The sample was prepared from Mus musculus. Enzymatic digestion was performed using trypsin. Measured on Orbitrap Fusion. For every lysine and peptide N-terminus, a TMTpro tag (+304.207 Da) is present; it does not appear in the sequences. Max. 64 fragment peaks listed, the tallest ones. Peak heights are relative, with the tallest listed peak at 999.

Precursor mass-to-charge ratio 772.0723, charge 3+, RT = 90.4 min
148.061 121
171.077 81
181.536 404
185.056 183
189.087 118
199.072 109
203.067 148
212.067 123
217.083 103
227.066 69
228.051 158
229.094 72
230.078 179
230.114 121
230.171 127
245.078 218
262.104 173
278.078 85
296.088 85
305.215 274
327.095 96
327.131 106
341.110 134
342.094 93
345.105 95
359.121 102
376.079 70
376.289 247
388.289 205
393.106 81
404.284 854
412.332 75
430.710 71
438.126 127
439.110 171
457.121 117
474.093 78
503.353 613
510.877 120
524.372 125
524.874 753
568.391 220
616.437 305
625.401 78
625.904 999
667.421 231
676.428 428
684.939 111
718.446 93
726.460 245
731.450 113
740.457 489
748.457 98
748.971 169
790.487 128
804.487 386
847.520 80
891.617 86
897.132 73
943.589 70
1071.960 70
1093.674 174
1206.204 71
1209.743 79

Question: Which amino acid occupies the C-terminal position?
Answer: That is glutamate (E).

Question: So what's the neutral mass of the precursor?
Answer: 2313.195 Da. Working: subtract the proton mass 1.00728 from the m/z, then multiply by 3.

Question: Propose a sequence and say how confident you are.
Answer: VVLKSDTQQSEDNNE
Assignment confidence: firm

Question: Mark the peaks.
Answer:
148.061 → y1
185.056 → internal-SD-H2O
189.087 → internal-DT-CO
199.072 → internal-DT-H2O
203.067 → internal-SD
217.083 → internal-DT
229.094 → internal-NN
230.078 → internal-DN
230.114 → internal-TQ
245.078 → y2-NH3
262.104 → y2
305.215 → whole tag
359.121 → y3-NH3
376.289 → a1
404.284 → b1
503.353 → b2
524.874 → b4^2+
568.391 → b5^2+
616.437 → b3
625.904 → b6^2+
667.421 → b7-H2O^2+
676.428 → b7^2+
731.450 → b8-H2O^2+
740.457 → b8^2+
748.457 → internal-LKSD
804.487 → b9^2+

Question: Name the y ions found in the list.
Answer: y1 and y2.

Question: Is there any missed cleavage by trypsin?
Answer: The enzyme failed to cut after K4, giving a count of 1.

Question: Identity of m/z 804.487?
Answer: The ion at m/z 804.487 is b9^2+, corresponding to the first 9 residues (VVLKSDTQQ), charge 2+.